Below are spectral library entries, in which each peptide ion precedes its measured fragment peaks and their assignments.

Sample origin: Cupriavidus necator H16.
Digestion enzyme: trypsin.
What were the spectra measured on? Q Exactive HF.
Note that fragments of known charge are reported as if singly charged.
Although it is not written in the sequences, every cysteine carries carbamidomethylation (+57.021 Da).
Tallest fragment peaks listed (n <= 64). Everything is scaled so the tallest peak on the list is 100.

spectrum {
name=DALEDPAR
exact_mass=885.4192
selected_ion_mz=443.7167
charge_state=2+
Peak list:
110.072 8
116.071 6
120.081 7
129.102 19
137.934 6
141.066 13
157.133 9
159.077 72 a2
175.120 32 y1
180.244 8
187.072 42 b2
210.727 24
215.139 17 int(LE-CO)
216.138 5
243.134 13 int(LE)
253.955 6
295.837 5
326.183 8 y3-NH3
343.209 100 y3
458.239 9 y4
587.277 20 y5
700.360 11 y6
}
Confidence: near certain, 99%

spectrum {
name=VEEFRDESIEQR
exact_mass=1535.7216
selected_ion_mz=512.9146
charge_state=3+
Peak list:
102.055 54 E immonium
115.087 10
120.081 44 F immonium
129.103 11
175.119 40 y1
183.113 11
201.124 100 a2
211.200 36
229.118 27 b2
286.148 10 y2-NH3
303.177 79 y2
327.679 8
432.220 25 y3
545.001 8
632.341 10 y5
818.083 9
876.410 9 y7
877.408 14
1150.379 8
}
Confidence: near certain, 99%

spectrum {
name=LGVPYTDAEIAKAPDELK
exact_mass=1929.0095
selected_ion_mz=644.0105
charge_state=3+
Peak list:
120.081 28
126.568 8
129.102 100 y1-H2O
130.087 35 y1-NH3
136.076 41 Y immonium
143.118 41 a2
147.112 48 y1
156.545 8
171.113 88 b2
175.119 12
200.139 14 int(AK)
223.838 8
233.129 97 int(PY-CO)
242.186 10 a3
256.204 21
260.197 34 y2
261.123 46 int(PY)
270.180 15 b3
284.197 15
316.118 8
362.171 14 int(PYT)
371.230 11 y3-H2O
389.239 9 y3
400.328 9
408.182 9
417.162 16 int(TDAE)
477.195 21 int(PYTD)
548.232 12 int(PYTDA)
601.317 26 y5
672.358 22 y6
677.277 20 int(PYTDAE)
753.361 10
800.445 22 y7
871.490 25 y8
}
Confidence: near certain, 99%

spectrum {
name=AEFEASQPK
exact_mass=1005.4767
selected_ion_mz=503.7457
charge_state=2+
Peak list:
101.072 9 Q immonium
102.055 47 E immonium
103.055 3
105.067 3
110.061 3
120.081 100 F immonium
125.239 3
128.107 3
129.103 11 y1-H2O
147.113 7 y1
148.442 3
148.456 2
152.379 3
155.082 15
173.092 66 a2
175.118 4
201.087 41 b2
211.177 15
226.155 10 y2-H2O
231.113 5
244.166 47 y2
249.123 20 int(EF-CO)
277.118 18 int(EF)
305.262 5
308.380 3
348.156 8 b3
355.196 7 y3-NH3
388.232 3
452.212 4
459.252 5 y4
530.294 17 y5
659.336 13 y6
806.398 11 y7
}
Confidence: near certain, 99%